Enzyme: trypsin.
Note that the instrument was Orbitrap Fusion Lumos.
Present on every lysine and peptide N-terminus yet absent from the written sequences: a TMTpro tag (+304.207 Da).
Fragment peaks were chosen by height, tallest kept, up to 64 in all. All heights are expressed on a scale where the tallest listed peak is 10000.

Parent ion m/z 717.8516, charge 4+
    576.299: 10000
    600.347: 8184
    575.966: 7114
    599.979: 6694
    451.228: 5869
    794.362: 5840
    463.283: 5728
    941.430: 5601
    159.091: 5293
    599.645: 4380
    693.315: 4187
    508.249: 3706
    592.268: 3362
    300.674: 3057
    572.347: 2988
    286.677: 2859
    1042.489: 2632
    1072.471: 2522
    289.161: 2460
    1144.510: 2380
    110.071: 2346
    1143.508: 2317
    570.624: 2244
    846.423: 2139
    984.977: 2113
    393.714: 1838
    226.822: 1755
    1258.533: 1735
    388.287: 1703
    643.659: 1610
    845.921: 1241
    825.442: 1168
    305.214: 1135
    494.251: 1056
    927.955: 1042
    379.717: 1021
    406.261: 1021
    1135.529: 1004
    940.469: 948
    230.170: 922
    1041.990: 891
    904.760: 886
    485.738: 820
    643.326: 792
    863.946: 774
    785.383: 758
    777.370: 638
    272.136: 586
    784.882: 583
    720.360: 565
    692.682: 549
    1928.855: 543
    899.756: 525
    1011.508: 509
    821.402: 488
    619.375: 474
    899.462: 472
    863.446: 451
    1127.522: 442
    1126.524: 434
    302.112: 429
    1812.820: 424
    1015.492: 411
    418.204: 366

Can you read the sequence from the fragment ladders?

The precursor, m/z 717.8516 with charge state 4+, has neutral mass 2867.377 Da.

y series | from C-terminus | start H2O + H+ (19.018):
y2 289.161: +270.143 = possibly N + R (order not shown)
y3 418.204: +129.043 = E
y5 592.268: +174.064 = possibly A + C, or S + S (order not shown)
y6 693.315: +101.047 = T
y7 794.362: +101.047 = T
y8 941.430: +147.068 = F
y9 1072.471: +131.041 = M
y10 1143.508: +71.037 = A
y11 1258.533: +115.025 = D
From the last y ion to the intact peptide (MH+): 1609.85 = a gap, not read here

b ladder from the N-terminus, baseline proton = 1.007:
b1 406.261: +405.254 = T with the terminal +304.21
b2 463.283: +57.022 = G
b3 600.347: +137.064 = H
b? 1015.492: +415.145 = a gap, not read here

Joining the ladders at b 1015.492 and y 1258.533: 595.37 = possibly K(+304.21) + Y (order not shown)

What the steps support is TGH{415.145}{595.37}DAMFTT{174.064}E{270.143}; they leave the rest open.

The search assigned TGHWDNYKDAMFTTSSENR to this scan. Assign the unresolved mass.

415.145 = WDN (calculated 415.149)
595.37 = YK[TMTpro] (calculated 595.365)
174.064 = SS (calculated 174.064)
270.143 = NR (calculated 270.144)
The peptide's calculated mass is 2867.379 Da.

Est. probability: 0.99
Peak identities: 110.07 imm H | 159.09 imm W | 272.14 y2-NH3 | 289.16 y2 | 300.67 b3^2 | 302.11 int WD | 305.21 tag ion | 393.71 b4^2 | 406.26 b1 | 418.20 y3 | 451.23 b5^2 | 463.28 b2 | 508.25 b6^2 | 572.35 a3 | 575.97 b9^3 | 576.30 b9^3 isotope | 592.27 y5 | 599.65 b10^3 | 599.98 b10^3 isotope | 600.35 b3 | 619.38 int KDA | 643.33 b11^3 | 643.66 b11^3 isotope | 693.32 y6 | 794.36 y7 | 825.44 int DNYK | 845.92 y12^2 | 846.42 y12^2 isotope | 863.45 b9^2 | 863.95 b9^2 isotope | 941.43 y8 | 1015.49 b6 | 1041.99 y15^2 | 1072.47 y9 | 1126.52 y16-NH3^2 | 1143.51 y10 | 1144.51 y10 isotope | 1258.53 y11